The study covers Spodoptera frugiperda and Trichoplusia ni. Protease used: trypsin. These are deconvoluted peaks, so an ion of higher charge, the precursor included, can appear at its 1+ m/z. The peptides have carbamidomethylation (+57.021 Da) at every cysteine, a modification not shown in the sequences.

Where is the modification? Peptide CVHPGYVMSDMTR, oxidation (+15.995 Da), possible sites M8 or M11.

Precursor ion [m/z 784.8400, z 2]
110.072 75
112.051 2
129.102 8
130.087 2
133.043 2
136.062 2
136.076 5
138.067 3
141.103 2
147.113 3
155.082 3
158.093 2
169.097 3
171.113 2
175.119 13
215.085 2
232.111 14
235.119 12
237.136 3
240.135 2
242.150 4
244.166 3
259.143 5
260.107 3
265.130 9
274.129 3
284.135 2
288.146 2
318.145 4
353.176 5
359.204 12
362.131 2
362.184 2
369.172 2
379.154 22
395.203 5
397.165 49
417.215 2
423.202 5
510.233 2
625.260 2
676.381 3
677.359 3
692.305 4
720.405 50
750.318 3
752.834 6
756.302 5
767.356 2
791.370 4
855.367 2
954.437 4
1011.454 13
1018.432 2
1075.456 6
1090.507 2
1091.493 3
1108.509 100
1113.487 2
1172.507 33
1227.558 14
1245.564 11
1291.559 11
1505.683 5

M11 is the modified position, so the peptide reads CVHPGYVMSDM[+15.9949]TR. With the modification on M11 there is a fit to y3 at 423.202 and y5 at 625.260; with it on M8 there is not.

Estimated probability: 0.98
Assigned peaks: Imm-H = 110.07; a1 = 133.04; Imm-Y = 136.08; int(PG) = 155.08; y1-NH3 = 158.09; y1 = 175.12; a2 = 232.11; int(HP) = 235.12; int(VH) = 237.14; y2-NH3 = 259.14; b2 = 260.11; int(PGY) = 318.15; y3-CH4SO = 359.20; a3 = 369.17; b3-H2O = 379.15; b3 = 397.17; int(PGYV) = 417.22; y3 = 423.20; y5 = 625.26; y6-CH4SO = 692.31; precursor-CH4SO^2+ = 752.83; y6 = 756.30; y7-CH4SO = 791.37; y7 = 855.37; y8-CH4SO = 954.44; y9-CH4SO = 1011.45; y8 = 1018.43; y9 = 1075.46; y10-CH4SO = 1108.51; y10 = 1172.51; y11-CH4SO = 1245.56; y11-H2O = 1291.56